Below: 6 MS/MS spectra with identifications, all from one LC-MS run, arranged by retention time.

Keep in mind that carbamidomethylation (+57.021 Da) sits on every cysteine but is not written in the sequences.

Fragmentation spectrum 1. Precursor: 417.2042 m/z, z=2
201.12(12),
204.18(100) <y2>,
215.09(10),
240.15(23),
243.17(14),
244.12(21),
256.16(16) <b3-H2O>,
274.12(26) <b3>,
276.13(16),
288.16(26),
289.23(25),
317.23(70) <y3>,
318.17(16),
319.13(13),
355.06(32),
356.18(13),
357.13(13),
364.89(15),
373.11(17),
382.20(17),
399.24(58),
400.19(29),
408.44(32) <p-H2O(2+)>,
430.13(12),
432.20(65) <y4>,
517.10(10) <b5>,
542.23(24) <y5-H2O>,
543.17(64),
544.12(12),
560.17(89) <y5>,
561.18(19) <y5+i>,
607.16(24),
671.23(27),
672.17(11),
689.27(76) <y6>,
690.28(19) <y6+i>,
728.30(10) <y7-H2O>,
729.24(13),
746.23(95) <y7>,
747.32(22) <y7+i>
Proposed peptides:
1) SGEQDLGK - 0.99
Molecular formula: C33H56N10O15; Calculated monoisotopic mass: 832.3927 Da; Cleavages seen: 6 of 7; Order not shown by the fragments: G7-K8

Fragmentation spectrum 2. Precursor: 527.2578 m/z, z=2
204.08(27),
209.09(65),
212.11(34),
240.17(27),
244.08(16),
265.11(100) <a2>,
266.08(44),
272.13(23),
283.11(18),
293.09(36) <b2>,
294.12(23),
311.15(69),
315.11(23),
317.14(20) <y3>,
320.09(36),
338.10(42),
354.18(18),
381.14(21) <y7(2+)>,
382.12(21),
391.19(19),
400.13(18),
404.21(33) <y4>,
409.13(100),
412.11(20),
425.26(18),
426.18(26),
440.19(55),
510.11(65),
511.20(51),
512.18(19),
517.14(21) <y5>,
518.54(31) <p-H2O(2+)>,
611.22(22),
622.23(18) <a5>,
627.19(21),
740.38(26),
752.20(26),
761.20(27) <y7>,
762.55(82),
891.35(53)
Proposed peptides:
1) YEEDISAVK - 0.95
Molecular formula: C46H72N10O18; Calculated monoisotopic mass: 1052.5026 Da; Cleavages seen: 4 of 8; Order not shown by the fragments: Y1-E2, E3-D4, A7-K9

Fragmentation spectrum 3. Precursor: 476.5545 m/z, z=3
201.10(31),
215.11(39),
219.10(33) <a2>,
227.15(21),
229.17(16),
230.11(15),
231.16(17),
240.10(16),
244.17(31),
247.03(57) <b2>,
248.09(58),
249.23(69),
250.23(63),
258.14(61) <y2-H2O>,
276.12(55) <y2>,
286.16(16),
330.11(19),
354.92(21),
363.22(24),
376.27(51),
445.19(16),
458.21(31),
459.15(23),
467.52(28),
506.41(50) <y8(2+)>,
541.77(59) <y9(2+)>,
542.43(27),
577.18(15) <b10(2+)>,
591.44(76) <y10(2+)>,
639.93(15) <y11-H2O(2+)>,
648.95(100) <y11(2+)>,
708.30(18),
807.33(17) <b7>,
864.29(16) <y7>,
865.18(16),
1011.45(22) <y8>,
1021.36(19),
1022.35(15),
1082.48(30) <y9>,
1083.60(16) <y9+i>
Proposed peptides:
1) MDVAFSRDTEEK - 0.99
Molecular formula: C59H94N16O23S; Calculated monoisotopic mass: 1426.6398 Da; Cleavages seen: 7 of 11; Order not shown by the fragments: S6-R7, D8-E10, E11-K12

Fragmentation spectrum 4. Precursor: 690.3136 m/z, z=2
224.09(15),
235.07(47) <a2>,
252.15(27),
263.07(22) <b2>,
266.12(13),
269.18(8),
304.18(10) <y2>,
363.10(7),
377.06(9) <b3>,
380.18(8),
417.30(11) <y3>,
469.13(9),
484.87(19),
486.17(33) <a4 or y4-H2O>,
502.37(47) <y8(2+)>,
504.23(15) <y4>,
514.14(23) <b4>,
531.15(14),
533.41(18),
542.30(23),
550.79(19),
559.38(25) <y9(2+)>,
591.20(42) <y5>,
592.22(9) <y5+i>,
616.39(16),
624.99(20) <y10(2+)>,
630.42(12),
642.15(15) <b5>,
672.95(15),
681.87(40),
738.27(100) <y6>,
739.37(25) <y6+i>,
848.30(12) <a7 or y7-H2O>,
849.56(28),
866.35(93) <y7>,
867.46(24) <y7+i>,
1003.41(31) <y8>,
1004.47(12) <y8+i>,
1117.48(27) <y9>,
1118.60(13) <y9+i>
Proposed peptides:
1) MMNHQFSSLER - 0.99
Molecular formula: C57H90N18O18S2; Calculated monoisotopic mass: 1378.6122 Da; Cleavages seen: 9 of 10; Order not shown by the fragments: E10-R11

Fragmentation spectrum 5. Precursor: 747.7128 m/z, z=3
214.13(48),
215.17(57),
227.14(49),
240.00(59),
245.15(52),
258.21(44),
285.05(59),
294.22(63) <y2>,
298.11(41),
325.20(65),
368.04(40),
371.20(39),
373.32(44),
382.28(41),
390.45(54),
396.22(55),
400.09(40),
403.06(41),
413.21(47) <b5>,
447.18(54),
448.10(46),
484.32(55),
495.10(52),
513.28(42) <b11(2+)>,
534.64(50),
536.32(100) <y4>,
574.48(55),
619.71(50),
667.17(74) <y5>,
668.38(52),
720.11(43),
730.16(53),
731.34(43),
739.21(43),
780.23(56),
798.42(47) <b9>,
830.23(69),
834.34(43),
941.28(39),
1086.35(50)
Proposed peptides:
1) QAAAAVGQTLLMQQYMNQFK - 0.90
Molecular formula: C98H157N27O29S2; Calculated monoisotopic mass: 2240.1082 Da; Cleavages seen: 6 of 19; Order not shown by the fragments: Q1-A5, V6-T9, M12-Y15, N17-Q18, F19-K20

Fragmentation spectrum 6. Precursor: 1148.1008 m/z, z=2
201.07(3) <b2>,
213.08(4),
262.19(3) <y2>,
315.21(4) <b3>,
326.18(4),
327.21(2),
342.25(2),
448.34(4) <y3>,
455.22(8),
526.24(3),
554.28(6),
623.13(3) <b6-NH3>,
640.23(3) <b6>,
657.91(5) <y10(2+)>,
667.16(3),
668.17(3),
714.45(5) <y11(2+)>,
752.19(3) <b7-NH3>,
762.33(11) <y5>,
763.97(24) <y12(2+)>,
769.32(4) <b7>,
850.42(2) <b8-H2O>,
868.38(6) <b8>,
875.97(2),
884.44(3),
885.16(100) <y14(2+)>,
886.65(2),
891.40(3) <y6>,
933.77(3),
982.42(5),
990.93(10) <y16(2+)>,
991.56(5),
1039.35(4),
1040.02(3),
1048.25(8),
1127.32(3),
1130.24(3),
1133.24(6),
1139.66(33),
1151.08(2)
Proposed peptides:
1) SLNPDLEVIAPVREWQWSR - 0.99
Molecular formula: C104H159N29O30; Calculated monoisotopic mass: 2294.1808 Da; Cleavages seen: 11 of 18; Order not shown by the fragments: S1-L2, P4-D5, A10-R13, W15-Q16, S18-R19

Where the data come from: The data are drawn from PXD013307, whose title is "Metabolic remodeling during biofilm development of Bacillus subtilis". organism=Bacillus subtilis subsp. subtilis NCIB 3610 = ATCC 6051 = DSM 10. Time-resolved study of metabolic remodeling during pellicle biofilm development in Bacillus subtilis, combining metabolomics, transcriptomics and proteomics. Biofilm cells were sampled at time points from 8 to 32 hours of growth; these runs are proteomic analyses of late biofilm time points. Sample details: strain: NCIB 3610; material: pellicle biofilm cells; time: 28 h. Proteolysis was carried out with trypsin. The method of fragmentation was HCD. Fragment tolerance: 0.5 m/z.